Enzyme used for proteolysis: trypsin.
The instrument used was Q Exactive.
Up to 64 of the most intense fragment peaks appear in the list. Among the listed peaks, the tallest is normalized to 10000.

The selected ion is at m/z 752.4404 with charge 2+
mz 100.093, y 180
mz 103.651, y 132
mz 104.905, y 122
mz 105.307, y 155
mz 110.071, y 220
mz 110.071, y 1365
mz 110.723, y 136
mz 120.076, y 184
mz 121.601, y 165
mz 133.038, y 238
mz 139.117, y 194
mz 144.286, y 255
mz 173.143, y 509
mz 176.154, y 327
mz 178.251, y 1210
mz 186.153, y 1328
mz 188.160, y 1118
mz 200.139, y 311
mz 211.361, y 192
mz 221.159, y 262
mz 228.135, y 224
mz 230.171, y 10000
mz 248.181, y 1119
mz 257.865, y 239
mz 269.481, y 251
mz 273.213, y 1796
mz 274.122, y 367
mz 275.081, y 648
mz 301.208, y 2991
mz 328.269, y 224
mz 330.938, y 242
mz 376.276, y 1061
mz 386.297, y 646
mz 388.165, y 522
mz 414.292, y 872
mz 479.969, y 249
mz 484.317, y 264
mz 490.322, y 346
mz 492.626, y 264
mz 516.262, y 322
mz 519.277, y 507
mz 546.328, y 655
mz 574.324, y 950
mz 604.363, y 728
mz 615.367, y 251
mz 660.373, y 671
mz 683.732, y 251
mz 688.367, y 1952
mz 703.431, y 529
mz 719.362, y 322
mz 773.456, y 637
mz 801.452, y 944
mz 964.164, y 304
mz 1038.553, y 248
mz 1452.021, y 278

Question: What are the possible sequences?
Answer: [+229.1629]-ALC[+57.0215]NIVNNK[+229.1629]
Posterior probability: 99%
Close rivals: n/a

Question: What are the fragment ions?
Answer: 230.17 cleaved tag, 301.21 b1, 688.37 b4, 273.21 a1, 376.28 y1, 574.32 b3, 801.45 b5, 414.29 b2, 604.36 y3, 660.37 a4, 546.33 a3, 386.30 a2, 773.46 a5, 703.43 y4, 388.17 internal-LC[+57.0215]N, 490.32 y2

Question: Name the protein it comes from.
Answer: Checkpoint protein HUS1 (HUS1, O60921), residues 251 to 259.